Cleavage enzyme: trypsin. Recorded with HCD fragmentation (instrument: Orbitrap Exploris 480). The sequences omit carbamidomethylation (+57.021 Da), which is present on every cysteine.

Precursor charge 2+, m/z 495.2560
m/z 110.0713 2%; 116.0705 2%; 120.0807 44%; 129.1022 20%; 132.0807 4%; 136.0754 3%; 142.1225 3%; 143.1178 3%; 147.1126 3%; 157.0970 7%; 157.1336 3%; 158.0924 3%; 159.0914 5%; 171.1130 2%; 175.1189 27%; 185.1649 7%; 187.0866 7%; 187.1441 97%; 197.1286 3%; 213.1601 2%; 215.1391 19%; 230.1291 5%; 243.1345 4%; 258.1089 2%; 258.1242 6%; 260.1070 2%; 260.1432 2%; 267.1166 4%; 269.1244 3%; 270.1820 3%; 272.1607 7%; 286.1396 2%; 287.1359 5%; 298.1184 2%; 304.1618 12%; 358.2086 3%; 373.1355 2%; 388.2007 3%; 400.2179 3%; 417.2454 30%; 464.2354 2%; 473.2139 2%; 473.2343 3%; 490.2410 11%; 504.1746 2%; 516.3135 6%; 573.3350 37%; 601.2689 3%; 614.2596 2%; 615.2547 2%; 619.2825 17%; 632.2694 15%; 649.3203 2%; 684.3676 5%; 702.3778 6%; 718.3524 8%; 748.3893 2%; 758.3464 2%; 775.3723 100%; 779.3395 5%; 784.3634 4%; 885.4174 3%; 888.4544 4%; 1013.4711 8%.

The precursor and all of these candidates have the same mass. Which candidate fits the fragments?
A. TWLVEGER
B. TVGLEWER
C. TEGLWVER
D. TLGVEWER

D

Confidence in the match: 99%
Annotated peaks:
ion	m/z
int GV-CO	129.1022
int LG-CO	143.1178
int GV	157.0970
y1-NH3	158.0924
immonium W	159.0914
int LG	171.1130
y1	175.1189
a2	187.1441
b2-H2O	197.1286
b2	215.1391
int LGV	270.1820
b3	272.1607
int GVE	286.1396
y2-NH3	287.1359
y2	304.1618
y3-NH3	473.2139
y3	490.2410
y4-H2O	601.2689
y4	619.2825
y5	718.3524
y6-NH3	758.3464
y6	775.3723
y7	888.4544
Likely also present: KMQEDFEGVLER (3+, m/z 494.24): b2 260.1432, b3 388.2007, y3 417.2454, y4 516.3135, y5 573.3350, b5 632.2694, y6 702.3778, b6 779.3395